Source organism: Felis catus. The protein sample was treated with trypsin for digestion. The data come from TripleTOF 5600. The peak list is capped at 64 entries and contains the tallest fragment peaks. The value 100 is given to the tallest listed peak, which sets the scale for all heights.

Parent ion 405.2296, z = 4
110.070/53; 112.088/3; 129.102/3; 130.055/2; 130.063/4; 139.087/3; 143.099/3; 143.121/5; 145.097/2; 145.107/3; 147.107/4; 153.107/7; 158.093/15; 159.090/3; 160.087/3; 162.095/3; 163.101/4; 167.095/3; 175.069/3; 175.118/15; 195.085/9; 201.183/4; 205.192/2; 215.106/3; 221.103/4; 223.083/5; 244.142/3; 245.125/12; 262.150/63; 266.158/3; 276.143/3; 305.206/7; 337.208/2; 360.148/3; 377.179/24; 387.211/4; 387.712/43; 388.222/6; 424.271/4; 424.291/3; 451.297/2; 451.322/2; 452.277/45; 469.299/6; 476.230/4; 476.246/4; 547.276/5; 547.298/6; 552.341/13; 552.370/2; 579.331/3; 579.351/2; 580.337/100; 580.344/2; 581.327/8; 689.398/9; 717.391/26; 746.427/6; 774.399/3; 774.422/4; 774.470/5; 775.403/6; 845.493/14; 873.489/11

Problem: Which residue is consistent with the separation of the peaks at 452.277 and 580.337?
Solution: The distance between the peaks is 128.060, which fits the residue mass of glutamine (Q), 128.059.

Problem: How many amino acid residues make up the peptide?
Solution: The peptide is 12 residues long.

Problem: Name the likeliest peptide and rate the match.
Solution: (itraq8)-FQHGVVVAVDSR [99%]

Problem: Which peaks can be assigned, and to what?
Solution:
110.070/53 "H immonium"; 112.088/3 "R-NH3 immonium"; 129.102/3 "?"; 130.055/2 "?"; 130.063/4 "?"; 139.087/3 "?"; 143.099/3 "?"; 143.121/5 "?"; 145.097/2 "?"; 145.107/3 "?"; 147.107/4 "?"; 153.107/7 "?"; 158.093/15 "y1-NH3"; 159.090/3 "?"; 160.087/3 "?"; 162.095/3 "?"; 163.101/4 "?"; 167.095/3 "?"; 175.069/3 "?"; 175.118/15 "y1"; 195.085/9 "int. HG"; 201.183/4 "?"; 205.192/2 "?"; 215.106/3 "?"; 221.103/4 "?"; 223.083/5 "?"; 244.142/3 "y2-H2O"; 245.125/12 "y2-NH3"; 262.150/63 "y2"; 266.158/3 "?"; 276.143/3 "?"; 305.206/7 "?"; 337.208/2 "?"; 360.148/3 "y3-NH3"; 377.179/24 "y3"; 387.211/4 "?"; 387.712/43 "b4 2+"; 388.222/6 "?"; 424.271/4 "?"; 424.291/3 "a1"; 451.297/2 "?"; 451.322/2 "?"; 452.277/45 "b1"; 469.299/6 "?"; 476.230/4 "?"; 476.246/4 "y4"; 547.276/5 "y5"; 547.298/6 "?"; 552.341/13 "a2"; 552.370/2 "?"; 579.331/3 "?"; 579.351/2 "?"; 580.337/100 "b2"; 580.344/2 "?"; 581.327/8 "?"; 689.398/9 "a3"; 717.391/26 "b3"; 746.427/6 "a4"; 774.399/3 "?"; 774.422/4 "b4"; 774.470/5 "?"; 775.403/6 "?"; 845.493/14 "a5"; 873.489/11 "b5"